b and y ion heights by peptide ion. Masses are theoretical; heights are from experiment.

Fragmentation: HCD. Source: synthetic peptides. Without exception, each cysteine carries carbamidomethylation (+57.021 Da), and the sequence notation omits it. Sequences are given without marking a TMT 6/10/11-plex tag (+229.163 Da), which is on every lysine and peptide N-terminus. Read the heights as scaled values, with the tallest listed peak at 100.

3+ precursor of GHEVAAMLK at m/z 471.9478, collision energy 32
mz: 212.629, int: 10 b2++
mz: 245.184, int: 2 y2++
mz: 277.150, int: 77 b3++
mz: 287.192, int: 2 b1
mz: 310.704, int: 3 y3++
mz: 326.684, int: 77 b4++
mz: 362.203, int: 100 b5++
mz: 376.276, int: 64 y1
mz: 397.722, int: 48 b6++
mz: 424.251, int: 33 b2
mz: 489.360, int: 75 y2
mz: 553.293, int: 49 b3
mz: 620.400, int: 45 y3
mz: 652.362, int: 12 b4
mz: 691.437, int: 37 y4
mz: 723.399, int: 13 b5
mz: 762.474, int: 30 y5
mz: 794.436, int: 17 b6
mz: 861.543, int: 1 y6
mz: 925.476, int: 4 b7

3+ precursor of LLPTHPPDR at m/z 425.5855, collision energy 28
mz: 175.119, int: 17 y1
mz: 242.629, int: 47 y4++
mz: 290.146, int: 2 y2
mz: 311.159, int: 9 y5++
mz: 343.254, int: 8 b1
mz: 387.199, int: 21 y3
mz: 396.252, int: 12 b5++
mz: 410.209, int: 2 y7++
mz: 456.338, int: 34 b2
mz: 484.251, int: 100 y4
mz: 550.819, int: 3 b8++
mz: 553.391, int: 2 b3
mz: 621.310, int: 4 y5
mz: 654.439, int: 50 b4
mz: 722.358, int: 1 y6
mz: 791.498, int: 7 b5
mz: 819.411, int: 1 y7

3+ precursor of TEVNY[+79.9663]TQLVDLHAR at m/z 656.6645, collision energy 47
mz: 175.119, int: 53 y1
mz: 192.111, int: 5 y3++
mz: 246.156, int: 17 y2
mz: 306.167, int: 2 y5++
mz: 331.218, int: 21 b1
mz: 383.215, int: 16 y3
mz: 460.260, int: 100 b2
mz: 496.299, int: 52 y4
mz: 559.329, int: 50 b3
mz: 611.326, int: 27 y5
mz: 673.372, int: 79 b4
mz: 710.394, int: 22 y6
mz: 823.478, int: 10 y7
mz: 916.401, int: 11 b5
mz: 951.537, int: 3 y8
mz: 1017.449, int: 2 b6

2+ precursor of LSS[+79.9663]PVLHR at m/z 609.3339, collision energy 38
mz: 175.119, int: 100 y1
mz: 312.178, int: 29 y2
mz: 343.254, int: 36 b1
mz: 425.262, int: 24 y3
mz: 430.286, int: 14 b2
mz: 524.330, int: 1 y4
mz: 597.285, int: 3 b3
mz: 621.383, int: 80 y5
mz: 793.406, int: 5 b5
mz: 875.414, int: 1 y7
mz: 906.490, int: 3 b6
mz: 1043.549, int: 2 b7

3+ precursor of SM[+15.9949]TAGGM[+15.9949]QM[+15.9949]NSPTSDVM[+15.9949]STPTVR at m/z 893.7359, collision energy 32
mz: 175.119, int: 26 y1
mz: 464.238, int: 10 b2
mz: 472.288, int: 100 y4
mz: 565.285, int: 16 b3
mz: 573.336, int: 16 y5
mz: 636.322, int: 34 b4
mz: 653.819, int: 36 y12++
mz: 660.367, int: 37 y6
mz: 693.344, int: 13 b5
mz: 750.365, int: 28 b6
mz: 807.403, int: 31 y7
mz: 897.401, int: 37 b7
mz: 906.471, int: 20 y8
mz: 1021.498, int: 14 y9
mz: 1025.459, int: 28 b8
mz: 1108.530, int: 19 y10
mz: 1172.495, int: 12 b9
mz: 1209.578, int: 8 y11
mz: 1286.538, int: 8 b10
mz: 1306.631, int: 66 y12
mz: 1373.570, int: 13 b11